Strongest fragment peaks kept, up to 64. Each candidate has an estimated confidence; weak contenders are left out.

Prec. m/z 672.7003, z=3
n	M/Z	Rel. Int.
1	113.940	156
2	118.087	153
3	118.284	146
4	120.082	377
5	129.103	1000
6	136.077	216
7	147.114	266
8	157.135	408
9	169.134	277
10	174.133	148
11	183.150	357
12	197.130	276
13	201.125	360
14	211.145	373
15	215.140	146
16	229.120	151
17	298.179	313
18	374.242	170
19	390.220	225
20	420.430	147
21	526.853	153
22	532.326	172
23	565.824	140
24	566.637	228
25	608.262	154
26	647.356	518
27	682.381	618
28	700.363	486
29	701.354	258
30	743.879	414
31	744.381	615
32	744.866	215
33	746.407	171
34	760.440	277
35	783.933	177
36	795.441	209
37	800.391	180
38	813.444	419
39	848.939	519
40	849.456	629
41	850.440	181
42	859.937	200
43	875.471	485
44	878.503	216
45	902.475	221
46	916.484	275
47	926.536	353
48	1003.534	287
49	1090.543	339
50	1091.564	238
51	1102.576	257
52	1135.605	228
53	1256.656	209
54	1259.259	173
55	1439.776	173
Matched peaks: 532.326 -> y(4), 647.356 -> y(5), 760.440 -> y(6), 875.471 -> y(7), 1003.534 -> y(9), 1090.543 -> y(10), 859.937 -> y(15)²⁺, 916.484 -> y(16)²⁺, 813.444 -> b(7), 926.536 -> b(8), 1256.656 -> b(12), 795.441 -> b(7)-H2O, 157.135 -> a(2)
Proposed sequence: ALLERETISGADIDMLLR
P(correct): 99%
Formula: C86H150N24O29S
Error: +3.4 ppm
Explained intensity: 26%
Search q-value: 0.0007
Protein: ATP-dependent zinc metalloprotease FtsH (ftsH, A0A4V0YQY1)
Location: 576-593
Measured neutral mass: 2015.079 Da
Order not fixed by the main ion series: A1-L2, E4-T7, G10-A11, M15-R18
Further peaks fit a co-eluting peptide: QEPTLLPVLPLSPAEAGEVKEDVGAK, charge 4, m/z 672.62; its peaks: 147.114 -> y(1), 374.242 -> y(4), 682.381 -> b(6), 746.407 -> y(7), 878.503 -> b(8), 1102.576 -> y(11)

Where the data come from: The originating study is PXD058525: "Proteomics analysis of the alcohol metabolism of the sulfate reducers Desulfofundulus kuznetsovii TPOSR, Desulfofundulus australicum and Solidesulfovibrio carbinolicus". Experimental condition: material: cells; genotype: wild type; treatment: electron donor: ethanol; dose: 20 mM; medium: sulfate basal medium with cobalt and vitamin B12; time: mid-exponential phase. The digestion used trypsin. Precursors were fragmented using HCD; instrument: Orbitrap Exploris 480.